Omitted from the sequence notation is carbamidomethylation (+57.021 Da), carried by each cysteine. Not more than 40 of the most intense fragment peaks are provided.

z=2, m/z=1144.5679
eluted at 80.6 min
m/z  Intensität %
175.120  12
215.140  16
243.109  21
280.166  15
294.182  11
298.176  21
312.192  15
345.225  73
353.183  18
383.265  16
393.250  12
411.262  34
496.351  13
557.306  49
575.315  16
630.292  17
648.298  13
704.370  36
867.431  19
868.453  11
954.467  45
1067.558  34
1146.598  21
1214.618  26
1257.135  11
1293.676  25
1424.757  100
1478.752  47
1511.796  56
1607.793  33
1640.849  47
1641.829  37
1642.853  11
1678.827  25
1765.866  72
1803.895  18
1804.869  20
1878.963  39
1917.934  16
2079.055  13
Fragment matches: y_1 = 175.120 | y_3 = 345.225 | y_5 = 557.306 | y_6 = 704.370 | y_7 = 867.431 | y_8 = 954.467 | y_9 = 1067.558 | y_10 = 1214.618 | y_12 = 1424.757 | y_13 = 1511.796 | y_14 = 1640.849 | y_15 = 1803.895 | y_16 = 1917.934 | b_5 = 648.298 | b_3-H2O = 353.183 | b_5-H2O = 630.292 | a_2 = 215.140 | int QN = 243.109 | int SPL-H2O = 280.166 | int SPL = 298.176
Candidates:
#1 EIQNYESPLFLSYFPDGIR (99%)
Modified residues: none; Error: +2.2 ppm; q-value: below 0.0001; Residues the ladder does not order: E1-Q3, P8-L9, P15-D16, G17-I18
Probably co-isolated: IPTVISAEGQFSLELEGTELR (2+, m/z 1145.11): b_3 = 312.192 | b_4 = 411.262 | y_5 = 575.315 | y_10 = 1146.598 | y_11 = 1293.676 | y_13 = 1478.752 | y_14 = 1607.793 | y_15 = 1678.827 | y_16 = 1765.866 | y_19 = 2079.055

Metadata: Proteins were proteolysed with trypsin. Fragmented by HCD.